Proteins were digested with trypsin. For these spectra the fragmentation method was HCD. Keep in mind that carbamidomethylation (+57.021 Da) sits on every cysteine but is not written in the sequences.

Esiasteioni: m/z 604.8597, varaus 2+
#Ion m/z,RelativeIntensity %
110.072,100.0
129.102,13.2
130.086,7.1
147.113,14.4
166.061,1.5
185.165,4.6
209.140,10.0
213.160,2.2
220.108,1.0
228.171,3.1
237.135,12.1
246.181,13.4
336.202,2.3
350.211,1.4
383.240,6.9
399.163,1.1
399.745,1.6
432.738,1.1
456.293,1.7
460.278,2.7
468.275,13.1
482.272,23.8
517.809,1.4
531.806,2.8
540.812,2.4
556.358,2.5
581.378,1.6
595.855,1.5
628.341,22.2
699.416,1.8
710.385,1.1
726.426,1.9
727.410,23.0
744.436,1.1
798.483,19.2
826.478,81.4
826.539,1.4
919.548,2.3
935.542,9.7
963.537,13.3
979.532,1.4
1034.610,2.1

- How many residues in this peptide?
  The peptide is 11 residues long.

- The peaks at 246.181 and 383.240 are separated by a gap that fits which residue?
  The two peaks differ by 137.059; this matches histidine (H), residue mass 137.059.

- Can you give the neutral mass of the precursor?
  Neutral mass: 1207.705 Da; formula: (m/z − 1.00728) × 2.

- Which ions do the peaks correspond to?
  * 147.11 = y1 +K
* 246.18 = y2 +V
* 383.24 = y3 +H
* 581.38 = y5 +VV
* 213.16 = b2 +VL
* 456.29 = b4 +SR
* 628.34 = b6 +GD
* 727.41 = b7 +V
* 826.48 = b8 +V
* 963.54 = b9 +H
* 482.27 = b9²⁺
* 531.81 = b10²⁺ +V
* 129.10 = y1-H2O
* 130.09 = y1-NH3
* 228.17 = y2-H2O
* 979.53 = y9-NH3
* 710.39 = b7-NH3
* 185.17 = a2
* 699.42 = a7
* 798.48 = a8
* 935.54 = a9
* 595.86 = precursor-H2O²⁺
* 209.14 = internal VH-CO
* 237.14 = internal VH
* 336.20 = internal VVH
* 110.07 = imm(H)

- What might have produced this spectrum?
  VLSRGDVVHVK, probability 99%